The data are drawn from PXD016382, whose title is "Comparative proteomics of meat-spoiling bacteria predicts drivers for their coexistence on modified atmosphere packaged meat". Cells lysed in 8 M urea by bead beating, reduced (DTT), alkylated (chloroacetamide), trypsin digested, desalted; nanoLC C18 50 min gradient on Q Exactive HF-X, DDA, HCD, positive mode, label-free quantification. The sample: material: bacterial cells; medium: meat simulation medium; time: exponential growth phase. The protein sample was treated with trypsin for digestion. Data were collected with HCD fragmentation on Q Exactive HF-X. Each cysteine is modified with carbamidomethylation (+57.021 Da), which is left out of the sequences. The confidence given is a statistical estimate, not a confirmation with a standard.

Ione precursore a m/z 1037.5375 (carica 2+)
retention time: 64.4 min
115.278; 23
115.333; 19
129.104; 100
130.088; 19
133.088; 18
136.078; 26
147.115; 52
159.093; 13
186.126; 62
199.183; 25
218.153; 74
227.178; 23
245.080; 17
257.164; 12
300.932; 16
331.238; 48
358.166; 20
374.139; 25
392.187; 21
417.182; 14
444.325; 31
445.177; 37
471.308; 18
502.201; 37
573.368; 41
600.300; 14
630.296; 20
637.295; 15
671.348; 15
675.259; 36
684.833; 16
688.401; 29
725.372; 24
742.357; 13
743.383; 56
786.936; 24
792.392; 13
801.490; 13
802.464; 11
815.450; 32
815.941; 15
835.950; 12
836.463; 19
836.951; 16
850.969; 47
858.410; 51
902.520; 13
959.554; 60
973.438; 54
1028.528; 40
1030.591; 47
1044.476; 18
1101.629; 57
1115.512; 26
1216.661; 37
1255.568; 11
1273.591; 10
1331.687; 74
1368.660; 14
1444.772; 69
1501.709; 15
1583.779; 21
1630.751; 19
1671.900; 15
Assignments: 147.12 y1; 218.15 y2; 331.24 y3; 444.33 y4; 573.37 y5; 688.40 y6; 801.49 y7; 959.55 y9; 1030.59 y10; 1101.63 y11; 1216.66 y12; 1331.69 y13; 1444.77 y14; 786.94 y15^2+; 815.45 y16^2+; 850.97 y17^2+; 374.14 b3; 445.18 b4; 502.20 b5; 630.30 b6; 743.38 b7; 858.41 b8; 973.44 b9; 1044.48 b10; 1115.51 b11; 1273.59 b13; 637.30 b13^2+; 1501.71 b15; 1630.75 b16; 129.10 y1-18; 130.09 y1-17; 725.37 b7-18; 1255.57 b13-18; 1368.66 b14-18; 684.83 b14-18^2+; 417.18 a4; 1028.53 precursor-18^2+; 186.13 int(GK); 199.18 int(LL-28); 227.18 int(LL); 245.08 int(DE); 257.16 int(AGK); 358.17 int(IDE)
Best candidate: [Gln->pyro-Glu]-QFDAGKLDDAAGTIDELLAK
Confidence: 99%
Close rivals: none in contention
Theoretical neutral mass: 2073.0266 Da; Precursor error: +16.3 ppm; Intensity explained: 80%